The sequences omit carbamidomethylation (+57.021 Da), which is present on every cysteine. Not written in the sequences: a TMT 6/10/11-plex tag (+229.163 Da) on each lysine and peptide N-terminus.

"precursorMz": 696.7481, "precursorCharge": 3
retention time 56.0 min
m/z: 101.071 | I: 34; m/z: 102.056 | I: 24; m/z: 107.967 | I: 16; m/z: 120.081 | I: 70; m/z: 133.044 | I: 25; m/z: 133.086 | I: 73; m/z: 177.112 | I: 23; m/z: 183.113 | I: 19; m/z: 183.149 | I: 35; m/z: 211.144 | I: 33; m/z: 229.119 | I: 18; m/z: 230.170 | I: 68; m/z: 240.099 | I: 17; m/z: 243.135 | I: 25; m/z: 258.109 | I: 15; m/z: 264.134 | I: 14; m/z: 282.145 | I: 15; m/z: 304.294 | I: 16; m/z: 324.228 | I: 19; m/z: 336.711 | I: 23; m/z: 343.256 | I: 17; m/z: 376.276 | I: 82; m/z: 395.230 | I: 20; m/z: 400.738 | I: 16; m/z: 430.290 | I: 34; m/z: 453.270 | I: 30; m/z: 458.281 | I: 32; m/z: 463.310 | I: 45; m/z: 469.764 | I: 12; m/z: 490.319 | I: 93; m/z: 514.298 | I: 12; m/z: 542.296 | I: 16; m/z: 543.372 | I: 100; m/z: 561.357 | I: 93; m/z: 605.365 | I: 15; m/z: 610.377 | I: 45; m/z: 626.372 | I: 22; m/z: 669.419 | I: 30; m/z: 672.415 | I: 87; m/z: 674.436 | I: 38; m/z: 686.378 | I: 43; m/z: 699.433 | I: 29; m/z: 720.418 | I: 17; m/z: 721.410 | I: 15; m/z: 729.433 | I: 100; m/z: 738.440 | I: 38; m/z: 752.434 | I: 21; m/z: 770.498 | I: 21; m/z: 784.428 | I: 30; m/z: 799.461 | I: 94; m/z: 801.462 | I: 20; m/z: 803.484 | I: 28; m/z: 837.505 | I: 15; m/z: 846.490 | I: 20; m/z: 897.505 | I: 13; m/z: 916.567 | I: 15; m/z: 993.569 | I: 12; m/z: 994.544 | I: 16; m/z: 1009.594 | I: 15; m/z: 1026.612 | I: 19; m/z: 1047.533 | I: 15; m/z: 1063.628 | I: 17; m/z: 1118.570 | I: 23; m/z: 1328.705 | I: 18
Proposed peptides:
- MPEVIPILEVQFSK (prob. 0.99)
Modified residues: only the fixed ones; Elemental formula: C92[13C]8H164N18[15N]2O25S; Intensity explained: 31%; Bond coverage: 8 of 13; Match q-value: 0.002; Source protein: Synaptosomal-associated protein 47 (Snap47, Q6P6S0); Taxon: Rattus norvegicus; Order not shown by the fragments: M1-V4, P6-I7, L8-E9
Matched peaks:
ion	m/z
y1+	376.276
y2+	463.310
y3+	610.377
y4+	738.440
y5+	837.505
b4+	686.378
b5+	799.461
b7+	1009.594
y4-H2O+	720.418
y4-NH3+	721.410
int. IPI	324.228
int. PILE	453.270
immonium Q	101.071
immonium E	102.056
immonium F	120.081
cleaved tag	230.170
Likely interfering peptide: SLIEQCSAPLPPSIFLELANK (4+), giving b2+ 430.290, y2+ 490.319, b3+ 543.372, y3+ 561.357, b4+ 672.415, y4+ 674.436, y5+ 803.484, y6+ 916.567, b7+ 1047.533, b8+ 1118.570, b10+ 1328.705

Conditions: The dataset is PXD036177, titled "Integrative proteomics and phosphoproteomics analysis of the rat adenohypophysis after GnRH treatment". The sample was obtained from Rattus norvegicus. Recorded for this sample: material: adenohypophysis; multiplexed conditions: negative control and GnRH (gonadorelin) treated. Protease for the digest: trypsin. The spectra come from Q Exactive HF, and fragmentation was by HCD.